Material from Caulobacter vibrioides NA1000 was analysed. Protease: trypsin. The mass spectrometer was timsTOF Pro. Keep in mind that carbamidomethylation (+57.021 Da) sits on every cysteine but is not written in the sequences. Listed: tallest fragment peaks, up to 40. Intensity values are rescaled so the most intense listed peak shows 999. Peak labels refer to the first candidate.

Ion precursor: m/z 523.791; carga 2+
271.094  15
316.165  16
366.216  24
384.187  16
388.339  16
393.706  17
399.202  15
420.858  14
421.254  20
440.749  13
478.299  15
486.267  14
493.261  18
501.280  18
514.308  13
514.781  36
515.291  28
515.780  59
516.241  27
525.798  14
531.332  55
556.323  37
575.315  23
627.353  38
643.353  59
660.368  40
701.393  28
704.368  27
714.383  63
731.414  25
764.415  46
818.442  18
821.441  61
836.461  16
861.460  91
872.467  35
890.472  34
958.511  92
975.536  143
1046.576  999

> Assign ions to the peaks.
{"316.165": "b3", "366.216": "y6++", "486.267": "int ESLR", "514.308": "y4-NH3", "514.781": "parent-H2O++", "516.241": "b5", "531.332": "y4", "643.353": "y5-NH3", "660.368": "y5", "714.383": "y6-NH3", "731.414": "y6", "861.460": "y7-NH3", "872.467": "b8", "958.511": "y8-NH3", "975.536": "y8", "1046.576": "parent"}

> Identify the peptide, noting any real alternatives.
APFAESLRR
Certainty: secure
Likely also present: ILGHANLPGR/2 at m/z 524.31, with b4 421.254, y5 556.323, y6 627.353, y7 764.415, y8 821.441